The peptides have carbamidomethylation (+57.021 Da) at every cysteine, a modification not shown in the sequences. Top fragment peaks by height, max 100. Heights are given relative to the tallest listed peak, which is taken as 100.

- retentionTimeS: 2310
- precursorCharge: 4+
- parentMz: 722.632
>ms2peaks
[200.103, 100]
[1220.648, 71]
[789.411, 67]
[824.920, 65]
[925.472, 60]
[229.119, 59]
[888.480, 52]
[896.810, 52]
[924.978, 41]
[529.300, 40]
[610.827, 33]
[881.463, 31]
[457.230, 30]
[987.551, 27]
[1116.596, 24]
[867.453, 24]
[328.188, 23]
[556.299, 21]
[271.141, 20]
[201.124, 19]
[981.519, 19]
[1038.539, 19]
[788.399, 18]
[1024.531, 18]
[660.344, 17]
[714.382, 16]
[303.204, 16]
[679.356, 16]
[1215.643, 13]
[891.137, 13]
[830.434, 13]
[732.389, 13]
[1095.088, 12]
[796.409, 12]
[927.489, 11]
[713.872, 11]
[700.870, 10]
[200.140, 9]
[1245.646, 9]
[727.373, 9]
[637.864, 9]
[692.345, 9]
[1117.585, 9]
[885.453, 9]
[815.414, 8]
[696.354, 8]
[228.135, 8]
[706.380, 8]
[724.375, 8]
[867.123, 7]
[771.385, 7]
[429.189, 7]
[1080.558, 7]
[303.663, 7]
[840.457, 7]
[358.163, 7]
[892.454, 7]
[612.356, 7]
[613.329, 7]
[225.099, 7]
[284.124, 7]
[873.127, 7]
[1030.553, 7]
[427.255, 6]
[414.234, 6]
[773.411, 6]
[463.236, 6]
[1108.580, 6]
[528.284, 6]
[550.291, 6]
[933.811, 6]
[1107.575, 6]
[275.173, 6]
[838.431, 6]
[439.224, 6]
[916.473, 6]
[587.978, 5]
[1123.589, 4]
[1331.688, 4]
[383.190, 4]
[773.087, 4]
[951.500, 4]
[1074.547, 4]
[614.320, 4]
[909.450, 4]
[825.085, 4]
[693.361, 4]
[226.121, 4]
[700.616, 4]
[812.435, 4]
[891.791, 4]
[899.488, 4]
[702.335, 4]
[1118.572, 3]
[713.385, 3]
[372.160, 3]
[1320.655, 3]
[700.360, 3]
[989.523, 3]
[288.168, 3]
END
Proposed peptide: AQAQGDKLNLSLGFSHPVVHQMPEGVK
Confidence: almost certain, 99%
Share of listed intensity explained: 55%; Observed mass: 2886.499 Da; Order taken from the database: A1-Q2, G5-D6, F14-S15, P23-E24, G25-K27
Peak assignments: b2 at 200.103; internal LN-CO at 200.140; internal LS at 201.124; internal SH at 225.099; internal LN at 228.135; b3 at 271.141; internal PEG at 284.124; y3 at 303.204; y4-H2O at 414.234; internal GFSH at 429.189; y8^2+ at 463.236; y5 at 529.300; y15^3+ at 550.291; y16^3+ at 587.978; y11^2+ at 610.827; y6 at 660.344; y12^2+ at 679.356; b14-H2O^2+ at 713.385; b14-NH3^2+ at 713.872; y7-NH3 at 771.385; y21^3+ at 773.087; y7 at 788.399; y14^2+ at 796.409; b8 at 812.435; y15^2+ at 824.920; y23^3+ at 830.434; y24^3+ at 873.127; y16^2+ at 881.463; y25^3+ at 896.810; b9-NH3 at 909.450; y17-NH3^2+ at 916.473; y17^2+ at 924.978; y8 at 925.472; y18^2+ at 981.519; y9 at 1024.531; y19^2+ at 1038.539; y20^2+ at 1095.088; b11-H2O at 1108.580; y10 at 1123.589; y11 at 1220.648

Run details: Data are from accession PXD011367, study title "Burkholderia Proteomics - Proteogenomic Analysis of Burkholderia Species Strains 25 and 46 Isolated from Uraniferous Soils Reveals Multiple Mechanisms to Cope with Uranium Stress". This sample is of Burkholderia sp. H5.7(2011) origin. Cell pellets lysed in SDS buffer with freeze-thaw and bead beating; SDS-PAGE lanes cut into four sections, in-gel trypsin digestion; nanoLC C18 60 min gradient, Q Exactive HF data-dependent MS/MS; three technical replicates. The sample: strain: SRS-46; genome: SAMN08567954; material: cells; treatment: untreated (no uranium); dose: 0 µM uranium; time: 1 day; medium: 4 M medium with 0.04% yeast extract. The sample was digested using trypsin.